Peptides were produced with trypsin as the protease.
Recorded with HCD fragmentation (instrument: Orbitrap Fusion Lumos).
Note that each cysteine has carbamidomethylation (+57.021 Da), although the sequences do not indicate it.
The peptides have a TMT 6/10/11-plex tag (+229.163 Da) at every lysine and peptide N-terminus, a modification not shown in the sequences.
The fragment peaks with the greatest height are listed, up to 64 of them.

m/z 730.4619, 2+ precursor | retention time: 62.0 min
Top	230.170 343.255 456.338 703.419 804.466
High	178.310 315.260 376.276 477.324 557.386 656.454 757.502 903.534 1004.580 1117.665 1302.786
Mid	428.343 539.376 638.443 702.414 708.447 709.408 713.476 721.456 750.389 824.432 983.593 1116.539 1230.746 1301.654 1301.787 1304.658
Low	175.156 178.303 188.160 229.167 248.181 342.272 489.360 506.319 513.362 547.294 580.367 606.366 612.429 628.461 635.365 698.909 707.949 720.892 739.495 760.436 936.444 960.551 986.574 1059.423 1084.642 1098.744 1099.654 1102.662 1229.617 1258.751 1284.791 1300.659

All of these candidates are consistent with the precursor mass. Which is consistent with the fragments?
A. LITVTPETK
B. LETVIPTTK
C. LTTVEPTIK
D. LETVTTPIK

A, LITVTPETK. Looking at matched b and y ions, we get 15 for A, 6 for B, 5 for C and 5 for D.

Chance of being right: 0.99
Ions assigned:
  703.419 y4
  230.170 whole tag
  343.255 b1
  804.466 y5
  456.338 b2
  1004.580 y7
  757.502 b5
  557.386 b3
  1117.665 y8
  656.454 b4
  315.260 a1
  376.276 y1
  477.324 y2
  903.534 y6
  721.456 precursor-H2O^2
  428.343 a2
  638.443 b4-H2O
  983.593 b7
  539.376 b3-H2O
  1084.642 b8
  628.461 a4
  986.574 y7-H2O
  1099.654 y8-H2O
  739.495 b5-H2O
  606.366 y3